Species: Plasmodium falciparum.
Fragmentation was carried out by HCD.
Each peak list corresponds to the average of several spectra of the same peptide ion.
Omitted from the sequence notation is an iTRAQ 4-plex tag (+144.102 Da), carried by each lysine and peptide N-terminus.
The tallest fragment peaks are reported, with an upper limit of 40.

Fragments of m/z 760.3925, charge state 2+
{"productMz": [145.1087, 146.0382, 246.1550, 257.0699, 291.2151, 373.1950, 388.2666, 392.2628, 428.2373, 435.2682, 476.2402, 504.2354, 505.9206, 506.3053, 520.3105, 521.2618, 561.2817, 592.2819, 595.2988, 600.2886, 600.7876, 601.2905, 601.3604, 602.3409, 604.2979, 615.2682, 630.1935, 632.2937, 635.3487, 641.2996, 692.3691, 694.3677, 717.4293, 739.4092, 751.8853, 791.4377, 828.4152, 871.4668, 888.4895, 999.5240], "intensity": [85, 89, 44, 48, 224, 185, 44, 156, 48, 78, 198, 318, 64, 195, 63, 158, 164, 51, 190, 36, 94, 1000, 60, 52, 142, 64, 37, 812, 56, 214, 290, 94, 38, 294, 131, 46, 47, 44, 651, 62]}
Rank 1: NNMQPVGENTK
Confidence: confident, 99%
Modified residues: only the fixed ones
Calculated mass: 1518.7704 Da
Intensity explained: 56%
Order not fixed by the main ion series: N1-N2
Peaks accounted for: 145.1087 tag ion, 291.2151 y1, 373.1950 b2, 392.2628 y2, 476.2402 a3, 504.2354 b3, 506.3053 y3, 604.2979 a4, 615.2682 b4-NH3, 632.2937 b4, 635.3487 y4, 692.3691 y5, 751.8853 prec-NH3++, 791.4377 y6, 828.4152 b6, 871.4668 y7-NH3, 888.4895 y7, 999.5240 y8-NH3